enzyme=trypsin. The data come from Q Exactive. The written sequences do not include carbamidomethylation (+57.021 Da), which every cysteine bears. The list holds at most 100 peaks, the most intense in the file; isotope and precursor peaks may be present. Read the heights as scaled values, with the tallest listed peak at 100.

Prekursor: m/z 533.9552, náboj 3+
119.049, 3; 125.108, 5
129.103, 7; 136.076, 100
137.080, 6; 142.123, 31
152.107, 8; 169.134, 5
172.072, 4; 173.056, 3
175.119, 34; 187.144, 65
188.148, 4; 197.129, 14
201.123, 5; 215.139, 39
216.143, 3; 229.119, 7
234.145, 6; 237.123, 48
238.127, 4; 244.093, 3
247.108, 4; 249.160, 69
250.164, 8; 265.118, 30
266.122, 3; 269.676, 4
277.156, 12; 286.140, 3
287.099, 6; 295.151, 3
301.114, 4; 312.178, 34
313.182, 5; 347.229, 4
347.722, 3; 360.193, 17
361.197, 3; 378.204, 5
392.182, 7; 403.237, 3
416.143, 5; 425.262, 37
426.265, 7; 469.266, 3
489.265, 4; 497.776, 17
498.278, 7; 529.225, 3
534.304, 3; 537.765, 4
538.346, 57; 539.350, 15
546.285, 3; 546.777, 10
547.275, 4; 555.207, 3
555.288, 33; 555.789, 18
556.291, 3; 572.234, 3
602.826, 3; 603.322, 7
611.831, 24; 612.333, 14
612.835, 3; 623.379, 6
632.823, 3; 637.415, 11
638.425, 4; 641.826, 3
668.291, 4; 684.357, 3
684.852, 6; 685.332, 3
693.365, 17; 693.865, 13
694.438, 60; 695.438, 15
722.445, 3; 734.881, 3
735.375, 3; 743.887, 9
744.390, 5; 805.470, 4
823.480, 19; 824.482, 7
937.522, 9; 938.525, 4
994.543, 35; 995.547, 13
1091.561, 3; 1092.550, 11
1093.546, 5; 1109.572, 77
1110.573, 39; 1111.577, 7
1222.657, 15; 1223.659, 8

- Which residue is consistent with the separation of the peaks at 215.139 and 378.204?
  They sit 163.065 apart, and that matches tyrosine (Y) (residue mass 163.063).

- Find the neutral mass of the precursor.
  M = (m/z − 1.00728) × 3 = 1598.844 Da.

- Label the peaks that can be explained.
  y1 = 175.119 | y2 = 312.178 | y3 = 425.262 | y4 = 538.346 | y4(2+) = 269.676 | y5 = 637.415 | y6 = 694.438 | y6(2+) = 347.722 | y7 = 823.480 | y8 = 937.522 | y8(2+) = 469.266 | y9 = 994.543 | y9(2+) = 497.776 | y10 = 1109.572 | y10(2+) = 555.288 | y11 = 1222.657 | y11(2+) = 611.831 | y12(2+) = 693.365 | y13(2+) = 743.887 | b2 = 215.139 | b3 = 378.204 | y2-NH3 = 295.151 | y7-H2O = 805.470 | y7-H2O(2+) = 403.237 | y9-NH3(2+) = 489.265 | y10-H2O = 1091.561 | y10-NH3 = 1092.550 | y10-H2O(2+) = 546.285 | y10-NH3(2+) = 546.777 | y11-H2O(2+) = 602.826 | y11-NH3(2+) = 603.322 | y12-H2O(2+) = 684.357 | y12-NH3(2+) = 684.852 | y13-H2O(2+) = 734.881 | y13-NH3(2+) = 735.375 | b2-H2O = 197.129 | b3-H2O = 360.193 | a2 = 187.144 | GN internal = 172.072 | DG internal = 173.056 | ID-CO internal = 201.123 | ID internal = 229.119 | TY-CO internal = 237.123 | NE internal = 244.093 | TY-H2O internal = 247.108 | YI-CO internal = 249.160 | TY internal = 265.118 | YI internal = 277.156 | IDG internal = 286.140 | DGN internal = 287.099 | GNE internal = 301.114 | YID internal = 392.182 | DGNE internal = 416.143 | imm Y = 136.076 | imm Y iso1 = 137.080 | a2 iso1 = 188.148 | b2 iso1 = 216.143 | TY-CO internal iso1 = 238.127 | YI-CO internal iso1 = 250.164 | TY internal iso1 = 266.122 | y2 iso1 = 313.182 | b3-H2O iso1 = 361.197 | y3 iso1 = 426.265 | y9(2+) iso1 = 498.278 | y4 iso1 = 539.350 | y10-NH3(2+) iso1 = 547.275 | y10(2+) iso1 = 555.789 | y10(2+) iso2 = 556.291 | y11(2+) iso1 = 612.333 | y11(2+) iso2 = 612.835 | y5 iso1 = 638.425 | y12(2+) iso1 = 693.865 | y6 iso1 = 695.438 | y13(2+) iso1 = 744.390 | y7 iso1 = 824.482 | y8 iso1 = 938.525 | y9 iso1 = 995.547 | y10-NH3 iso1 = 1093.546 | y10 iso1 = 1110.573 | y10 iso2 = 1111.577 | y11 iso1 = 1223.659

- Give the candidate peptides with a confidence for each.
  1. ITYIDGNEGVLLHR (0.99)

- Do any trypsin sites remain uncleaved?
  Zero missed sites.

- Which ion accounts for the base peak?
  The peak at m/z 136.076 is imm Y: the immonium ion of tyrosine.